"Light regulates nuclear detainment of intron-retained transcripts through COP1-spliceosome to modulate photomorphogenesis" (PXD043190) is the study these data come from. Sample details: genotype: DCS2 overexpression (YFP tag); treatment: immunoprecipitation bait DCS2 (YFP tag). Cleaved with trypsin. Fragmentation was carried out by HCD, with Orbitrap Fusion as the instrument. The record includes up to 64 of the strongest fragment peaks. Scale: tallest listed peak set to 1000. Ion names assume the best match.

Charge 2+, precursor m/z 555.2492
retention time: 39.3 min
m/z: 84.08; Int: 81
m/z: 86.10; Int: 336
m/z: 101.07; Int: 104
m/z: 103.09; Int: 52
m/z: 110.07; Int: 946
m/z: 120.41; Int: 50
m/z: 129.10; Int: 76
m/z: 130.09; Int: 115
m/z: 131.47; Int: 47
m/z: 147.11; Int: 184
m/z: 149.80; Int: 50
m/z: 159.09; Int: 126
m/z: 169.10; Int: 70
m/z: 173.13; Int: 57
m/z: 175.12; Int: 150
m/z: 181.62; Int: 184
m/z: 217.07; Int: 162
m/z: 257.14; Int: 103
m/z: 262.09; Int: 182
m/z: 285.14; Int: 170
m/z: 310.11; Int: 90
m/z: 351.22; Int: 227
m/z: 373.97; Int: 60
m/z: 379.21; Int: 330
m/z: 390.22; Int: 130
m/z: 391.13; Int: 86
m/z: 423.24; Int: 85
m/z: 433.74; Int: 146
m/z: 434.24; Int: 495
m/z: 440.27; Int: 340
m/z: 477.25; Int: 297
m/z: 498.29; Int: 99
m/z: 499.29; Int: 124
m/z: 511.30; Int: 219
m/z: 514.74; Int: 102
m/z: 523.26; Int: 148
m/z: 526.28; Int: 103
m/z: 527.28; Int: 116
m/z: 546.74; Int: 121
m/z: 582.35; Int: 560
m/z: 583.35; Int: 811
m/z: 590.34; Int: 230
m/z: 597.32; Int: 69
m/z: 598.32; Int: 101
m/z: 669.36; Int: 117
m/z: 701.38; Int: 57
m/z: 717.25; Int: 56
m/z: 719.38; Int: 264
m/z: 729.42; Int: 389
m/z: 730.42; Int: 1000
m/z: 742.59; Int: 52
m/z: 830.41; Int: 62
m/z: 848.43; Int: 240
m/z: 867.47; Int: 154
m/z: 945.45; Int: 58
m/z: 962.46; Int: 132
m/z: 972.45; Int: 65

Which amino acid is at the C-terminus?
Lysine, i.e. K.

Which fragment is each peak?
Imm-L/I 86.10; y4 477.25; y6 719.38; y7 848.43; y5 590.34; y1 147.11; b2 262.09; p-CH4SO++ 523.26; y8 962.46; y3 390.22; Imm-W 159.09; p-NH3++ 546.74; y1-NH3 130.09; b3 391.13; Imm-K-NH3 84.08; y1-H2O 129.10; y7-H2O 830.41; y8-NH3 945.45; y6-H2O 701.38

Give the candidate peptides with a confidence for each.
M[Oxidation]NEELSGWK [near certain]

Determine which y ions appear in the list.
y1, y3, y4, y5, y6, y7 and y8.

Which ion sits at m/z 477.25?
The peak at m/z 477.25 is the ion y4, which here means the last 4 residues (SGWK), charge 1+.